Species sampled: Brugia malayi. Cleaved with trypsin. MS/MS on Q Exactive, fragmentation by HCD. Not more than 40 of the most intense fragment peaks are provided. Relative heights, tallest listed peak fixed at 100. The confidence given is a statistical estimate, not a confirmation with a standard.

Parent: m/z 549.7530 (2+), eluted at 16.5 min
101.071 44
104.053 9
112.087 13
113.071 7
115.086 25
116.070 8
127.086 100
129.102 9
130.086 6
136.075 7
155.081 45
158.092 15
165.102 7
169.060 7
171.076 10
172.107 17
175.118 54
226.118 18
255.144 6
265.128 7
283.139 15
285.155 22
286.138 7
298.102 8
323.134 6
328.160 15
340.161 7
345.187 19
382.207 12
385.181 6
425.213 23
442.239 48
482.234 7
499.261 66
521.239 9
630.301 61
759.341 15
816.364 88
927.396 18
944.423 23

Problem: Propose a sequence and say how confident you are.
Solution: GPQGEMGPP(ox)GR
Chance of being right: 99%

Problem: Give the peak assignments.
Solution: 175.118 (y1), 345.187 (y3), 442.239 (y4), 499.261 (y5), 630.301 (y6), 759.341 (y7), 816.364 (y8), 944.423 (y9), 521.239 (y10^2+), 155.081 (b2), 283.139 (b3), 340.161 (b4), 158.092 (y1-NH3), 328.160 (y3-NH3), 425.213 (y4-NH3), 482.234 (y5-NH3), 927.396 (y9-NH3), 265.128 (b3-H2O), 323.134 (b4-NH3), 127.086 (a2), 255.144 (a3), 171.076 (int(P(ox)G)), 226.118 (int(PQ)), 101.071 (imm. Q), 104.053 (imm. M), 112.087 (imm. R-NH3)

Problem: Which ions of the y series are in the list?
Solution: y1, y3, y4, y5, y6, y7, y8, y9 and y10.

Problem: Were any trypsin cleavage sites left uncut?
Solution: No, none.

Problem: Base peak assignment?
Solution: That peak, m/z 127.086, is a2: the first 2 residues (GP), charge 1+, minus CO.

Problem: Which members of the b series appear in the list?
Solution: b2, b3 and b4.